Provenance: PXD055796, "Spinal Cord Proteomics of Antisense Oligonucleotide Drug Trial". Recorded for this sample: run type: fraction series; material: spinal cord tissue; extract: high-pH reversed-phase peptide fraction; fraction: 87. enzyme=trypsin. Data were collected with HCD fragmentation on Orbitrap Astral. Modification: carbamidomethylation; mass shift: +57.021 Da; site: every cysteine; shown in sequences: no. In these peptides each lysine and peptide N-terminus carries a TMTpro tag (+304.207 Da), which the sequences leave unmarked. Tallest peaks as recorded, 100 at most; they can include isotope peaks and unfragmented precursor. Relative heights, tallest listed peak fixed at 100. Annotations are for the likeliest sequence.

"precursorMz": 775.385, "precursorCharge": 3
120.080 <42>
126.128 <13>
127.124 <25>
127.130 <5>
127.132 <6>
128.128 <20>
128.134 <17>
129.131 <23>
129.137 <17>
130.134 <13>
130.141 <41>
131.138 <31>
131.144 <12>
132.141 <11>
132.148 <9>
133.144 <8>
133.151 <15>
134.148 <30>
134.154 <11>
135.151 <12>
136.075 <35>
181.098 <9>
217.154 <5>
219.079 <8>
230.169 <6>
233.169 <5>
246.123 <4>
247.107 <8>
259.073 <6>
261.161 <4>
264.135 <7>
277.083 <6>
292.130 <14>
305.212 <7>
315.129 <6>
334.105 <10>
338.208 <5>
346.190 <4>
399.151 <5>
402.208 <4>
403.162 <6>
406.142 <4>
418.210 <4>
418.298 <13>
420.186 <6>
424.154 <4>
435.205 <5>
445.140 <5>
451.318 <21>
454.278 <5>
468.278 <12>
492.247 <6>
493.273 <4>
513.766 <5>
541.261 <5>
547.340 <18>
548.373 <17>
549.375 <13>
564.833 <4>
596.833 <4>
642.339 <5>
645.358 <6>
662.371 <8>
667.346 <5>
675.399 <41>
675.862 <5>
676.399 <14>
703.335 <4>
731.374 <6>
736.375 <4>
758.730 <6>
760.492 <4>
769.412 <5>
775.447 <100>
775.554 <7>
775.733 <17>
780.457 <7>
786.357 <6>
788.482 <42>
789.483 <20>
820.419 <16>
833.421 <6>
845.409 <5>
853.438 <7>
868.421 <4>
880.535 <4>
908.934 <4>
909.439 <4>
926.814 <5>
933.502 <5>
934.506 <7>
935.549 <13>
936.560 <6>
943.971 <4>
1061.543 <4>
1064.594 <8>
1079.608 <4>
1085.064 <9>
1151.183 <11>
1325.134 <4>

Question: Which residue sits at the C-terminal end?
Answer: The residue is valine (V).

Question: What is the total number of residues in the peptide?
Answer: Number of residues: 16.

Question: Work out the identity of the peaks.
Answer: 217.154 is y2 +VV, 418.298 is b1 +L, 547.340 is b2 +E, 675.399 is b3 +Q, 788.482 is b4 +L, 935.549 is b5 +F, 1064.594 is b6 +E, 760.492 is a4, 315.129 is int ADQ, 334.105 is int M[+15.9949]AD, 406.142 is int FEM[+15.9949]-H2O, 420.186 is int QYQ, 424.154 is int FEM[+15.9949], 120.080 is Imm-F, 136.075 is Imm-Y, 305.212 is tag ion, 126.128 is reporter, 127.124 is reporter, 127.130 is reporter, 127.132 is reporter, 128.128 is reporter, 128.134 is reporter, 129.131 is reporter, 129.137 is reporter, 130.134 is reporter, 130.141 is reporter, 131.138 is reporter, 131.144 is reporter, 132.141 is reporter, 132.148 is reporter, 133.144 is reporter, 133.151 is reporter, 134.148 is reporter, 134.154 is reporter, 135.151 is reporter, 676.399 is b3 13C, 789.483 is b4 13C, 936.560 is b5 13C

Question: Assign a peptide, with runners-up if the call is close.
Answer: {"LEQLFEM[+15.9949]ADQYQYQVV": "firm, 99%"}

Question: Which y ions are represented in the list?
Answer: y2.